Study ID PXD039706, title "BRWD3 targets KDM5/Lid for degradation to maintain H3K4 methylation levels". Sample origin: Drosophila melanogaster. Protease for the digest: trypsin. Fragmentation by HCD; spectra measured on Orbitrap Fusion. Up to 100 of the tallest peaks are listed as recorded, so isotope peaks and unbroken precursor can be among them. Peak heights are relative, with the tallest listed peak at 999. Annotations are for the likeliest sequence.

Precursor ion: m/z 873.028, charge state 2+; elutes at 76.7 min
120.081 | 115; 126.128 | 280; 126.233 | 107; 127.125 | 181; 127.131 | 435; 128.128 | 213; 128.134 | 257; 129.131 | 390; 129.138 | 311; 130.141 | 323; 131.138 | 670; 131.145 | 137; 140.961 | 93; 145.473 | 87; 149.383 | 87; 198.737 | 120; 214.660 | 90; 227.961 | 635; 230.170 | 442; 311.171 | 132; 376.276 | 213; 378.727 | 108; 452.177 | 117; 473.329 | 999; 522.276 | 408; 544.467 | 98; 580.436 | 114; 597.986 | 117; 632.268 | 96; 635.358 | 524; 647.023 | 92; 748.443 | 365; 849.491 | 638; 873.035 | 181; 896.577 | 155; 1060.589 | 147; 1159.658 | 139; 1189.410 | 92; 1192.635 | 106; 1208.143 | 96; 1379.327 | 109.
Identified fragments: reporter ion = 126.13, reporter ion = 127.13, reporter ion = 127.13, reporter ion = 128.13, reporter ion = 128.13, reporter ion = 129.13, reporter ion = 129.14, reporter ion = 130.14, reporter ion = 131.14, reporter ion = 131.15, cleaved tag = 230.17, internal PNV = 311.17, y(1) = 376.28, y(2) = 473.33, b(2) = 522.28, b(3) = 635.36, b(4) = 748.44, b(5) = 849.49, parent++ = 873.04, y(6) = 896.58, b(7) = 1060.59, b(8) = 1159.66
First choice: (+229.16)-YELLTPNVIPK(+229.16) (0.90)
Modifications: a TMT 6/10/11-plex tag on the N-terminus and a TMT 6/10/11-plex tag on K11
Theoretical neutral mass: 1744.0541 Da
Matched intensity: 75%
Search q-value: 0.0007
Observed mass: 1744.041 Da
Order taken from the database: Y1-E2, P6-N7